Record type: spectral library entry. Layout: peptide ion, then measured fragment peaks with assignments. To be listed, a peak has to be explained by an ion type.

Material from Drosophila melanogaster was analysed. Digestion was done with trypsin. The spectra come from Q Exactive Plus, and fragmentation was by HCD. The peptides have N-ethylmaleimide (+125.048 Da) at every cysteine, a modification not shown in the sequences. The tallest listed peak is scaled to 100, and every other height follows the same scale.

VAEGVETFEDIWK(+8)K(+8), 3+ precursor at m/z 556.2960
120.081 : 47 immonium F, 129.103 : 27 int GV-CO, 137.117 : 26 y_1-H2O, 143.118 : 100 a_2, 155.127 : 28 y_1, 157.097 : 13 int GV, 159.092 : 9 immonium W, 171.113 : 74 b_2, 173.092 : 11 int AE-CO, 187.072 : 22 int EG,
201.087 : 22 int AE, 201.124 : 13 int VE-CO, 229.119 : 11 int VE, 258.109 : 20 int AEG, 268.130 : 11 int EGV-H2O, 286.140 : 14 int EGV, 291.236 : 20 y_2, 323.196 : 7 int WK(+8), 329.182 : 18 a_4, 357.177 : 13 b_4,
477.316 : 25 y_3, 491.273 : 5 y_7 2+, 541.796 : 14 y_8 2+, 590.400 : 14 y_4, 597.314 : 18 y_9-H2O 2+, 606.318 : 23 y_9 2+, 655.852 : 14 y_10 2+, 675.360 : 7 y_11-H2O 2+, 684.363 : 43 y_11 2+, 705.428 : 19 y_5,
739.879 : 45 y_12-H2O 2+, 748.884 : 51 y_12 2+, 784.403 : 62 y_13 2+, 834.471 : 29 y_6, 981.539 : 40 y_7, 1082.586 : 47 y_8, 1193.622 : 11 y_9-H2O, 1211.629 : 50 y_9, 1367.719 : 10 y_11
Confidence in the match: near certain